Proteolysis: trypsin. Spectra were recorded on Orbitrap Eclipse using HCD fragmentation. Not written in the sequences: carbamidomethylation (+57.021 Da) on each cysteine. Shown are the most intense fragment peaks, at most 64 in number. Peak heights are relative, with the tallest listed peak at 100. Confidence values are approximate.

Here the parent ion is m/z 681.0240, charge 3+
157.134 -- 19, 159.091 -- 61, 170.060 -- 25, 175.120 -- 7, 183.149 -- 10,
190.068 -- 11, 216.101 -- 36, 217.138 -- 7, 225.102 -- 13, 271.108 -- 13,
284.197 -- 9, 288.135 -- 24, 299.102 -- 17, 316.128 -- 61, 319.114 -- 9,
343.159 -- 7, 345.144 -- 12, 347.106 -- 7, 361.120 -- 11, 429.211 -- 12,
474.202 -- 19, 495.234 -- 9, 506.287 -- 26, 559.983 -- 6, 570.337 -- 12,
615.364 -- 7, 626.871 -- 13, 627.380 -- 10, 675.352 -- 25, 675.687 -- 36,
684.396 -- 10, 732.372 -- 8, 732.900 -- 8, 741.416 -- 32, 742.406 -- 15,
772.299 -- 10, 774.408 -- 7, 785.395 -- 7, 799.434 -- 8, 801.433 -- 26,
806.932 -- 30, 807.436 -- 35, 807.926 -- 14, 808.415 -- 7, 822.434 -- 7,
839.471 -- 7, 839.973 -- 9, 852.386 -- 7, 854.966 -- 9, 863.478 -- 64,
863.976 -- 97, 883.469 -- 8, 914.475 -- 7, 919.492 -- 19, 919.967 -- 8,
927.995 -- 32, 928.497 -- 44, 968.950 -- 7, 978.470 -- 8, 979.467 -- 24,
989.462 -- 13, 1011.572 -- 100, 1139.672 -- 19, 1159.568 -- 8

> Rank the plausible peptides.
WELMNDIKPIWQRPSK
Probability correct: 0.99

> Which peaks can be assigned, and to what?
159.091 [Imm-W] | 288.135 [a2] | 316.128 [b2] | 343.159 [int. NDI] | 429.211 [b3] | 474.202 [int. LMND] | 506.287 [y8^2] | 570.337 [y9^2] | 615.364 [y5] | 626.871 [y10^2] | 675.352 [p-NH3^3] | 675.687 [p-NH3^3 M+1] | 684.396 [y11^2] | 732.900 [y12-NH3^2] | 741.416 [y12^2] | 772.299 [b6-NH3] | 801.433 [y6] | 806.932 [y13^2] | 807.436 [y13^2 M+1] | 854.966 [y14-NH3^2] | 863.478 [y14^2] | 863.976 [y14^2 M+1] | 919.492 [y15-NH3^2] | 927.995 [y15^2] | 928.497 [y15^2 M+1] | 1011.572 [y8] | 1139.672 [y9]

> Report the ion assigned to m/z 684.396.
The peak at m/z 684.396 belongs to y11^2, i.e. the last 11 residues (DIKPIWQRPSK), charge 2+.

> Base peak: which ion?
The peak at m/z 1011.572 comes from y8, that is, the last 8 residues (PIWQRPSK), charge 1+.

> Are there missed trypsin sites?
No, none.